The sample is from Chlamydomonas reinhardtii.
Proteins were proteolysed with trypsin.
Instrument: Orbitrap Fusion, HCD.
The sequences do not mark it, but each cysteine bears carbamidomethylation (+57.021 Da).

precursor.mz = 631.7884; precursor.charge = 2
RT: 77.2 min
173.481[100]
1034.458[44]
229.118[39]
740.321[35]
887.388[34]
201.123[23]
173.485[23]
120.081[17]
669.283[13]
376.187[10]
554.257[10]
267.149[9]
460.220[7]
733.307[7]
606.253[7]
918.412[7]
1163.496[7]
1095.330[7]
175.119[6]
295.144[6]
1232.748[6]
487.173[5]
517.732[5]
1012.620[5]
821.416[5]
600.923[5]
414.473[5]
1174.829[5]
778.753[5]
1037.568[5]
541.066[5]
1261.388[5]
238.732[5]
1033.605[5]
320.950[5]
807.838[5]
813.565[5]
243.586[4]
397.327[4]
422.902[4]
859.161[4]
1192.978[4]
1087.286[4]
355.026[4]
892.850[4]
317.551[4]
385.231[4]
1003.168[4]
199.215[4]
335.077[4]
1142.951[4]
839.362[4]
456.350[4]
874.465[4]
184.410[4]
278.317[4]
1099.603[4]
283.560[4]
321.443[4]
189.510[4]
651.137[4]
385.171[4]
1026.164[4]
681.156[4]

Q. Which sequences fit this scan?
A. VEFFADESYR (confidence 99%)

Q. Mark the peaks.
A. 120.081 imm. F, 175.119 y1, 201.123 a2, 229.118 b2, 376.187 b3, 517.732 y8(2+), 554.257 y4, 669.283 y5, 740.321 y6, 887.388 y7, 1034.458 y8, 1163.496 y9

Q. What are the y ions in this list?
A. y1, y4, y5, y6, y7, y8 and y9.